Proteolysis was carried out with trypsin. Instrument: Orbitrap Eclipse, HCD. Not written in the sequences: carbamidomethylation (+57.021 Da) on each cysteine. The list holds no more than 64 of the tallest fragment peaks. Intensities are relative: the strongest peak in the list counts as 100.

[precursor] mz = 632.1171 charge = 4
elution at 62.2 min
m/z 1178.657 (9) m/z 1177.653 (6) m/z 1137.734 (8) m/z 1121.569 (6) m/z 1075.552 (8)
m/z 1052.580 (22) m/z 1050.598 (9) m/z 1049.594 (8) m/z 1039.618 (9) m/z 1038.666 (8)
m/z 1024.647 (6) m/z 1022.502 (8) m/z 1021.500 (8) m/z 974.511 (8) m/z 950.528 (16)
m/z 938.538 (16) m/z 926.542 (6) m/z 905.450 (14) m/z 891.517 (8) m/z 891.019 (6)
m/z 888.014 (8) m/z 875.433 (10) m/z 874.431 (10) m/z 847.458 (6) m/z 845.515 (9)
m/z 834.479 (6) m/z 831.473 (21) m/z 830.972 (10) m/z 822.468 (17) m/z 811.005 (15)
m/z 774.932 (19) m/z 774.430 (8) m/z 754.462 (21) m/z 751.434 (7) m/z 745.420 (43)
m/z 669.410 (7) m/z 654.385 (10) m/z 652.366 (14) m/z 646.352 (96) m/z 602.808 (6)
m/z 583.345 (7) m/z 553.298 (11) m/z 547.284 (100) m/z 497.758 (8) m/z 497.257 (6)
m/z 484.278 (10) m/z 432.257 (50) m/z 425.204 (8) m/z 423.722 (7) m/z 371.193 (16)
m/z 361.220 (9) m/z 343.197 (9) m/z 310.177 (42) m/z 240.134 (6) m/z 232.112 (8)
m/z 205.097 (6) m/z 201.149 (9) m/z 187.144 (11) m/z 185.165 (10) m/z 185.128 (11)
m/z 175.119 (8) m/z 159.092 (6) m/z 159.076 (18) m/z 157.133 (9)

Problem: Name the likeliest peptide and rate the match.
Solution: {"LAGEIVNKTLKAVIGLCVVDASVR": "99%"}

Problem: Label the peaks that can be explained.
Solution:
157.13  a2
175.12  y1
185.13  b2
343.20  a4
361.22  y3
371.19  b4
432.26  y4
484.28  b5
547.28  y5
583.35  b6
646.35  y6
669.41  b13^2+
745.42  y7
751.43  b22^3+
754.46  b15^2+
811.01  b16^2+
891.02  b17^2+
891.52  b17^2+ M+1
905.45  y8
926.54  b9
1039.62  b10
1075.55  y10
Probable second peptide in the scan: SAFGNVNRWFVTILNQKQVQAVVKDYK, 5+, precursor 631.35. Ions: b2 159.08, y2 310.18, y3 425.20, y4 553.30, y5 652.37, y7 822.47, y8 950.53, y9 1049.59, y10 1177.65